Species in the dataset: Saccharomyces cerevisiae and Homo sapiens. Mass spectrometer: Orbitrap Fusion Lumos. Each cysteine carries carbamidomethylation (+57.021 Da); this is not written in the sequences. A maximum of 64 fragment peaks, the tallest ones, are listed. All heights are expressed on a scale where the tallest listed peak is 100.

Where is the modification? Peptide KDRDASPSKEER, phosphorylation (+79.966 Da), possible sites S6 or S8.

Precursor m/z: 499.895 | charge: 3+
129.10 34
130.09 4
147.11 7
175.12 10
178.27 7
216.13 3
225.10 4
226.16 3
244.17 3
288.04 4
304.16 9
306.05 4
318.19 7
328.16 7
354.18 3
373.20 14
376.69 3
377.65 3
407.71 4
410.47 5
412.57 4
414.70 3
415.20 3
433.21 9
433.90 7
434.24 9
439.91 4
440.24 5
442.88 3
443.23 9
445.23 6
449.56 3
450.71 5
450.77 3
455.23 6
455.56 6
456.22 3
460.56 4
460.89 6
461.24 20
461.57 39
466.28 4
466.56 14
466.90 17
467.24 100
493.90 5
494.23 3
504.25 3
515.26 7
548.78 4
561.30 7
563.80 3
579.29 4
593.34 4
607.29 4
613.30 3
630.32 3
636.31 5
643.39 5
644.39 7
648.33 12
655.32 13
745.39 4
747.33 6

site: S6 | peptide: KDRDAS[Phospho]PSKEER. Putting the modification on S6 matches y6^2+ at 373.20, y5 at 648.33 and y6 at 745.39; putting it on S8 does not.

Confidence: 0.99
Peak labels:
y1: 175.12
a2: 216.13
y2: 304.16
b6-98^2+: 328.16
y6^2+: 373.20
b7-98^2+: 376.69
y7-98^2+: 407.71
y3-18: 415.20
y3: 433.21
y8-98^2+: 443.23
precursor-98^3+: 467.24
precursor-18^3+: 493.90
precursor-17^3+: 494.23
b4: 515.26
b10-98^2+: 548.78
y4: 561.30
b11-98^2+: 613.30
y5-18: 630.32
y11-98^2+: 636.31
y5: 648.33
b6-98: 655.32
y6: 745.39